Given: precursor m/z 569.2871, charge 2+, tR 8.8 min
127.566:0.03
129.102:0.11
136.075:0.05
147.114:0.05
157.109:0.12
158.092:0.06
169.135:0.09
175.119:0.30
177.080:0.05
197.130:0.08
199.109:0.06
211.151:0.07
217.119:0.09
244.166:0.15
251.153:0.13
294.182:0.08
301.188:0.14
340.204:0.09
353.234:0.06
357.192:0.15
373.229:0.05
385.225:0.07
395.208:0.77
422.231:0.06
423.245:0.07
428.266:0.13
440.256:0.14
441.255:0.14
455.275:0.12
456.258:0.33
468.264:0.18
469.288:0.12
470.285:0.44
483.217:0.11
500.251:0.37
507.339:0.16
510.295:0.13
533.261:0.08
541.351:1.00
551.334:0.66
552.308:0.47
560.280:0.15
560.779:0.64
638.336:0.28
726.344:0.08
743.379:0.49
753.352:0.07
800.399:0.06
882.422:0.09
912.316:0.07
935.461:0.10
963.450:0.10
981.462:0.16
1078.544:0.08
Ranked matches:
1) RVEDKDGYR [confident, 99%]
Elemental formula: C47H76N16O17
Monoisotopic mass: 1136.5574 Da
Cleavages seen: 6 of 8
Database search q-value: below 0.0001
Neutral mass: 1136.560 Da
Peaks accounted for: 175.12 y1, 395.21 y3, 638.34 y5, 753.35 y6, 981.46 y8, 385.23 b3, 500.25 b4, 743.38 b6, 800.40 b7, 963.45 b8, 157.11 y1-H2O, 158.09 y1-NH3, 483.22 b4-NH3, 726.34 b6-NH3, 560.28 p-H2O²⁺, 560.78 p-NH3²⁺, 136.08 imm(Y)

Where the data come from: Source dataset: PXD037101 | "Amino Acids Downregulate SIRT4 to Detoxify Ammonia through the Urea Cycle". This one is from Mus musculus. Conditions of this sample: material: liver; extract: carbamyl-lysine peptide immunoenrichment. Proteins were digested with trypsin. Which instrument and fragmentation? Orbitrap Fusion Lumos and HCD.